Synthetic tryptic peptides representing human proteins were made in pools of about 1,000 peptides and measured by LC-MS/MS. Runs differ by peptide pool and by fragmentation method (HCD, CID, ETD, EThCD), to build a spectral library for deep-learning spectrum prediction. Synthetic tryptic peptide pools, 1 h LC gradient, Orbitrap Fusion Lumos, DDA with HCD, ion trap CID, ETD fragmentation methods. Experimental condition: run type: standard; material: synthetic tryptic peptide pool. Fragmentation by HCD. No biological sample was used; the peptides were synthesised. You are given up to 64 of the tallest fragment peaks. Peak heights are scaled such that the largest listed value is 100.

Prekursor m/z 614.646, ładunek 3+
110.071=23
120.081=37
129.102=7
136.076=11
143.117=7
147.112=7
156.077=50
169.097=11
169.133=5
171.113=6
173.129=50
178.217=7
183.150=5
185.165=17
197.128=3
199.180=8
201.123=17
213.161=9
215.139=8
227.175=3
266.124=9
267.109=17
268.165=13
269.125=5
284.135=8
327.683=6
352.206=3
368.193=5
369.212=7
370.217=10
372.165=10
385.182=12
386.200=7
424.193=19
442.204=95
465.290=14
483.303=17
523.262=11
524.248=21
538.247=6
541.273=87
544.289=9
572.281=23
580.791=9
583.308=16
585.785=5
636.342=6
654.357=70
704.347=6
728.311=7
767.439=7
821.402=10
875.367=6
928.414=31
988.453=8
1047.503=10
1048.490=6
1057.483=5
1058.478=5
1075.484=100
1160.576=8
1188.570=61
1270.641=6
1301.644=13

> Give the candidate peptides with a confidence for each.
SISFHPSGDFILVGTQH
Estimated confidence: almost certain

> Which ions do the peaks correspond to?
y1 (156.077); y2 (284.135); y3 (385.182); y4 (442.204); y5 (541.273); y6 (654.357); y6²⁺ (327.683); y7 (767.439); y12 (1270.641); y13²⁺ (704.347); y15²⁺ (821.402); b2 (201.123); b5 (572.281); b9 (928.414); b10 (1075.484); b10²⁺ (538.247); b11 (1188.570); b12 (1301.644); y2-H2O (266.124); y2-NH3 (267.109); y4-H2O (424.193); y5-H2O (523.262); y5-NH3 (524.248); y6-H2O (636.342); b10-H2O (1057.483); b11-H2O²⁺ (585.785); a2 (173.129); a5 (544.289); a11 (1160.576); int(LV-CO) (185.165); int(IL-CO) (199.180); int(LV) (213.161); int(IL) (227.175); int(SFH) (372.165); int(VGTQ) (386.200); Imm-H (110.071); Imm-F (120.081); b10-H2O iso1 (1058.478)